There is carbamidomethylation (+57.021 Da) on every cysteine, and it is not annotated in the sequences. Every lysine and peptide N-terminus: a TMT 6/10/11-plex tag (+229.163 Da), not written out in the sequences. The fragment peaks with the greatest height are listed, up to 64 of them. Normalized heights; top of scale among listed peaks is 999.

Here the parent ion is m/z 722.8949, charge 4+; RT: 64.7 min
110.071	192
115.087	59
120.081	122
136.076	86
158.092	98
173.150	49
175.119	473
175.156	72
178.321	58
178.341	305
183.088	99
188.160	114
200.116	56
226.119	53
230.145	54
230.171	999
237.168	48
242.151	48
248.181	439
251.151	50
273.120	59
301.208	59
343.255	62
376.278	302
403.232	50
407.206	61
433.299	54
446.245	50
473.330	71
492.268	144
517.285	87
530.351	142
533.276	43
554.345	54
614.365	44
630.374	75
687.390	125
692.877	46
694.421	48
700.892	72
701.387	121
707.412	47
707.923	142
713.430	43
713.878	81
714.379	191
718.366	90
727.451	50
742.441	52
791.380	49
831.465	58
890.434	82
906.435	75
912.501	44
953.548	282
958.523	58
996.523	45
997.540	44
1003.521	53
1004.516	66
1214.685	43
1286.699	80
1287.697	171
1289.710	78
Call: SEALGVGDVKLPCEMDAQGPK, probability 0.99
Precursor mass error: +3.9 ppm
Matched intensity: 30%
Backbone bonds with an ion: 10 of 20
Protein match: Testin (TES, Q9UGI8)
Taxon: Homo sapiens
Order taken from the database: V6-D8, V9-K10, L11-Q18
Annotated peaks: whole tag = 230.171, y(2)^2 = 237.168, y(1) = 376.278, b(2) = 446.245, y(2) = 473.330, b(3) = 517.285, y(3) = 530.351, b(4) = 630.374, b(5) = 687.390, b(10)^2 = 707.923, b(8) = 958.523, y(20)^2 = 1286.699

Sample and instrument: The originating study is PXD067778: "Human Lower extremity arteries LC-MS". Origin (species): Homo sapiens. Sample details: material: lower extremity artery. Proteins were digested with trypsin. Instrument: TripleTOF 5600 (fragmentation by HCD).